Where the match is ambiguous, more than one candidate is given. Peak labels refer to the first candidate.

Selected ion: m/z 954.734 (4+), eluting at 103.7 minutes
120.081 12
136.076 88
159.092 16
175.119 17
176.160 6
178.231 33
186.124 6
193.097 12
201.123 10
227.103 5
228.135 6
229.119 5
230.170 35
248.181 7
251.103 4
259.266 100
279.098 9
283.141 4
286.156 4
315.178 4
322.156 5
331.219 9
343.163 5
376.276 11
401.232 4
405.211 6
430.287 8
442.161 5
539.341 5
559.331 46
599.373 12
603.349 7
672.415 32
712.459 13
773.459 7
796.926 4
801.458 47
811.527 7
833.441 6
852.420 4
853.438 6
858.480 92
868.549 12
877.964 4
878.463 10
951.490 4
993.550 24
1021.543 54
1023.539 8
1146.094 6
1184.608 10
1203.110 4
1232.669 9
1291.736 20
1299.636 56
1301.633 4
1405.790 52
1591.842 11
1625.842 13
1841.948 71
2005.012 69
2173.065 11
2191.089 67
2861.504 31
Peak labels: 175.119 -> y1; 405.211 -> y3; 603.349 -> y5; 833.441 -> y7; 1291.736 -> y9; 1405.790 -> y10; 1591.842 -> y12; 877.964 -> y13^2+; 1841.948 -> y14; 2005.012 -> y15; 2191.089 -> y16; 331.219 -> b1; 430.287 -> b2; 559.331 -> b3; 672.415 -> b4; 801.458 -> b5; 858.480 -> b6; 1021.543 -> b7; 1184.608 -> b8; 1299.636 -> b9; 1625.842 -> b12; 2173.065 -> y16-18; 773.459 -> a5; 993.550 -> a7; 201.123 -> int VT; 228.135 -> int IN; 229.119 -> int VE; 251.103 -> int YS; 279.098 -> int YD; 286.156 -> int VW; 343.163 -> int DIN; 442.161 -> int YYD; 136.076 -> imm Y; 159.092 -> imm W; 230.170 -> intact tag
Possible peptides: {"[TMT6plex]-TVEIEGYYDINVWYSYADNTK[TMT6plex]TEVVTER": "99%"}
Modifications: a TMT 6/10/11-plex tag on the N-terminus and a TMT 6/10/11-plex tag on K21
Molecular formula: C167[13C]8H261N37[15N]2O56
Explained intensity: 73%
Backbone bonds with an ion: 20 of 27
From protein: Spore coat protein E (cotE, P14016)
Position in protein: 53-80
Taxon: Bacillus subtilis
Measured neutral mass: 3814.907 Da
Order taken from the database: I10-V12, A17-D18, T20-K21, T22-E23, T26-E27

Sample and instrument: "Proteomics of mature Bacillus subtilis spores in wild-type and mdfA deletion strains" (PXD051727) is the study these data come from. Material from Bacillus subtilis PY79 was analysed. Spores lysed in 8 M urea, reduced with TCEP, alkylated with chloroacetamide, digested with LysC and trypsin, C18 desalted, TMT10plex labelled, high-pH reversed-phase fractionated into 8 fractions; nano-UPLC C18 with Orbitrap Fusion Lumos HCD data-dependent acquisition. Sample details: strain: PY79; material: mature spores; extract: high pH reversed-phase peptide fraction; fraction: 4. Proteolysis was carried out with trypsin.